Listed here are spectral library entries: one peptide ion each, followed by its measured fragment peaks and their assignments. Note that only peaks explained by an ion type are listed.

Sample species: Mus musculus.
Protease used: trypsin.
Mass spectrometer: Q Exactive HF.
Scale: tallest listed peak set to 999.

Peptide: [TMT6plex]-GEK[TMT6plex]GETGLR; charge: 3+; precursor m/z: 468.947
102.056/75 Imm-E
112.088/191 Imm-R-NH3
158.093/326 y1-NH3
175.119/999 y1
230.170/715 cleaved tag
287.192/106 b1
328.197/62 y3-NH3
345.224/90 y3
387.250/85 b3++
388.241/97 a2
415.761/189 b4++
416.235/136 b2
446.272/323 y4
480.282/411 b5++
495.299/77 y7++
521.801/55 b6-H2O++
530.806/188 b6++
550.311/70 b7-H2O++
559.316/445 b7++
632.338/149 y6
P(correct): 0.99